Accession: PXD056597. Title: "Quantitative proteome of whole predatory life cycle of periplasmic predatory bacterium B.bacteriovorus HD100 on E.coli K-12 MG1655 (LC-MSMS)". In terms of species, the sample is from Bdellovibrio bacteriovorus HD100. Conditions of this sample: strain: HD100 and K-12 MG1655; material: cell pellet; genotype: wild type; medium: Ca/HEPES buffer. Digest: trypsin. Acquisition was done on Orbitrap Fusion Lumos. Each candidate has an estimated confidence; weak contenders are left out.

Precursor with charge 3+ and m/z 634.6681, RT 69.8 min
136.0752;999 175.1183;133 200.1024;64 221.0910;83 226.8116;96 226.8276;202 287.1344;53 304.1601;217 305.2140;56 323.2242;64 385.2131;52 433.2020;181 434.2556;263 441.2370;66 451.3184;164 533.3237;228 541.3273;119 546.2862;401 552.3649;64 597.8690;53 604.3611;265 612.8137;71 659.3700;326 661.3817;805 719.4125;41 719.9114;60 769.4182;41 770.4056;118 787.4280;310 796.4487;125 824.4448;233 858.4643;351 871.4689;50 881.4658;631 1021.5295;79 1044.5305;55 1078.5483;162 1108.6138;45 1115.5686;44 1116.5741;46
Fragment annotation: [(136.0752, "imm. Y"), (175.1183, "y1"), (200.1024, "internal AQ"), (221.0910, "internal GY"), (287.1344, "y2-NH3"), (304.1601, "y2"), (305.2140, "tag ion"), (385.2131, "y6-H2O(2+)"), (433.2020, "y3"), (434.2556, "b1"), (533.3237, "b2"), (546.2862, "y4"), (604.3611, "b3"), (659.3700, "y5"), (661.3817, "b4"), (769.4182, "y6-H2O"), (770.4056, "y6-NH3"), (787.4280, "y6"), (796.4487, "a5"), (824.4448, "b5"), (858.4643, "y7"), (881.4658, "b6"), (1021.5295, "y8"), (1044.5305, "b7"), (1078.5483, "y9"), (1115.5686, "b8"), (1116.5741, "b8 13C")]
Candidates, best first:
- [TMTpro]-EVAGYGYAQIIEER (99%)
Precursor error: -1.6 ppm | Share of listed intensity explained: 85% | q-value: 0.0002 | Source protein: ATP-dependent protease La (B9G79_08100, A0A1Z3N7V9) | Position in protein: 67-80 | Taxon: Bdellovibrio bacteriovorus | Order not shown by the fragments: none